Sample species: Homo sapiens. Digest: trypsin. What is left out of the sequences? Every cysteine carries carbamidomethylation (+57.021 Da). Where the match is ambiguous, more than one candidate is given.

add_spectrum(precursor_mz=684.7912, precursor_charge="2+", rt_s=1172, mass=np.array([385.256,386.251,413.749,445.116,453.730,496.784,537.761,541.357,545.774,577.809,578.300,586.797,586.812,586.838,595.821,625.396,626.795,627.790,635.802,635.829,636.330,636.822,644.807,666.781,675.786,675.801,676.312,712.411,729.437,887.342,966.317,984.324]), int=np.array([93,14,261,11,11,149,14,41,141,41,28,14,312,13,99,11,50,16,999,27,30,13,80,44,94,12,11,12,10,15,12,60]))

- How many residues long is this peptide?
  11 residues.

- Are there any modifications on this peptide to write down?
  Yes: cyclisation to pyroglutamate on the N-terminus, phosphorylation on S2 and phosphorylation on S4.

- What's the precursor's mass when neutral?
  Mass (neutral) 1367.568 Da, computed as (m/z − 1.00728) × 2.

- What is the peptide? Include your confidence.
  * [Gln->pyro-Glu]-QS[Phospho]PS[Phospho]PSTRPIR - 0.99

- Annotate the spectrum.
  y3 385.256
y7^2+ 413.749
b4-H3PO4 445.116
y9-H3PO4^2+ 496.784
y4 541.357
y9^2+ 545.774
precursor-H3PO4^2+ 635.802
precursor-H2O^2+ 675.786
y6-NH3 712.411
y6 729.437
b8-H2O 966.317
b8 984.324

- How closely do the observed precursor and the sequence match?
  The mass error is +3.1 ppm, as the calculated m/z is 684.7891.

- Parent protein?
  Serine/arginine repetitive matrix protein 1 (SRRM1, Q8IYB3), residues 712 to 722.

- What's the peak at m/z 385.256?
  The peak at m/z 385.256 belongs to y3, i.e. the last 3 residues (PIR), charge 1+.

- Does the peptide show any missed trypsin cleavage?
  Missed cleavages: none.